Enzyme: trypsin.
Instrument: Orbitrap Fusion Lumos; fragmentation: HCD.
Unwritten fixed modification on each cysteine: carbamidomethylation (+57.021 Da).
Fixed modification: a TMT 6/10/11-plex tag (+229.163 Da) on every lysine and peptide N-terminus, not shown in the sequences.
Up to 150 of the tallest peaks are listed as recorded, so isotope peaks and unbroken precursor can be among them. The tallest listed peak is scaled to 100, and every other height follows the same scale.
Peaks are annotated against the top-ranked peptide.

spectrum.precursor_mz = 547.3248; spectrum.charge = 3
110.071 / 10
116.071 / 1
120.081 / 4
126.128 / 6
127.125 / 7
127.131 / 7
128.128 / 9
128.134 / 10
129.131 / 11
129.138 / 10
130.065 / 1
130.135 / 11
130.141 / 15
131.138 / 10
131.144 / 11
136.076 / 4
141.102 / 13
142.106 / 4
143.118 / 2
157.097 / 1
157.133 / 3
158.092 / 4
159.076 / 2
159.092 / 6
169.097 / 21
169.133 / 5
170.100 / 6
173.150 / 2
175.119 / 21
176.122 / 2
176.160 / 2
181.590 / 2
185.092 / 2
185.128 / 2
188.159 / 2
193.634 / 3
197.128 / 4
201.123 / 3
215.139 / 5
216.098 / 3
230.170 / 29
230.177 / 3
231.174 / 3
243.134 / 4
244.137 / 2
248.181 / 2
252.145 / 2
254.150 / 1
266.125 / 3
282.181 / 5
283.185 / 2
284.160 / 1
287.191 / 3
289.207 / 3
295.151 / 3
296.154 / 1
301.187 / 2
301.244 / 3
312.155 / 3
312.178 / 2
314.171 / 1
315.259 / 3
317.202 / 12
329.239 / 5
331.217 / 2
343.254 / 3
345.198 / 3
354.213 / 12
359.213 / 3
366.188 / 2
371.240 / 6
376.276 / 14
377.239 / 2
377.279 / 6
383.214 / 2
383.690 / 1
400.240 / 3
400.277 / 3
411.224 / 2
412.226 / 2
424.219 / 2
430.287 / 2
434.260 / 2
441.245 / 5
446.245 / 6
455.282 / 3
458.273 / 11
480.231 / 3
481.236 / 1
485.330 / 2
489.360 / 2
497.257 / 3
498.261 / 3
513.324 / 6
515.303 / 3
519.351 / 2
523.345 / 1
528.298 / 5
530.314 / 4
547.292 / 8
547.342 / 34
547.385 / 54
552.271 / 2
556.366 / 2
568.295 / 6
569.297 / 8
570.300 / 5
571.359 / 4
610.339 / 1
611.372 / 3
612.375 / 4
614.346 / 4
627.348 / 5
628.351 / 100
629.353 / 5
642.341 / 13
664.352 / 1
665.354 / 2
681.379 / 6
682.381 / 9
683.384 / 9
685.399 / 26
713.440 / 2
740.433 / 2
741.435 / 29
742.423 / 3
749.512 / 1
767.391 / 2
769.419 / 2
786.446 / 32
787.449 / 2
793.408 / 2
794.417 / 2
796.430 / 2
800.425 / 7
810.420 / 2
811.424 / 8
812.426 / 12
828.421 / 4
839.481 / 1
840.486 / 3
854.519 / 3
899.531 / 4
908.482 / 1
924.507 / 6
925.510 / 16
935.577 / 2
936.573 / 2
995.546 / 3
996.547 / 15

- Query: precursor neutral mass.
  (m/z − 1.00728) × 3 = 1638.953 Da.

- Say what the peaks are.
  175.119,y1
371.240,y3
458.273,y4
571.359,y5
685.399,y7
786.446,y8
899.531,y9
317.202,b1
513.324,b3
628.351,b4
741.435,b5
854.519,b6
158.092,y1-17
354.213,y3-17
441.245,y4-17
769.419,y8-17
610.339,b4-18
289.207,a1
485.330,a3
713.440,a5
157.097,int(SP-28)
159.076,int(TG)
169.133,int(PV-28)
185.092,int(SP)
197.128,int(PV)
201.123,int(IS)
215.139,int(IT)
216.098,int(TGG)
284.160,int(SPV)
312.155,int(PVD)
230.170,whole tag
126.128,reporter ion
127.125,reporter ion
127.131,reporter ion
128.128,reporter ion
128.134,reporter ion
129.131,reporter ion
129.138,reporter ion
130.135,reporter ion
130.141,reporter ion
131.138,reporter ion
131.144,reporter ion
176.122,y1+i
231.174,whole tag+i
629.353,b4+i
787.449,y8+i

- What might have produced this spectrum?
  SPVDIITGGISPVR (99%)

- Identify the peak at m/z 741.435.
  Ion b5 is the peak at m/z 741.435: the first 5 residues (SPVDI), charge 1+.

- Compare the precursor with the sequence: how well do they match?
  Calculated m/z: 547.3242; error: +1.1 ppm.

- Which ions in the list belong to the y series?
  y1, y3, y4, y5, y7, y8 and y9.

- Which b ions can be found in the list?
  b1, b3, b4, b5 and b6.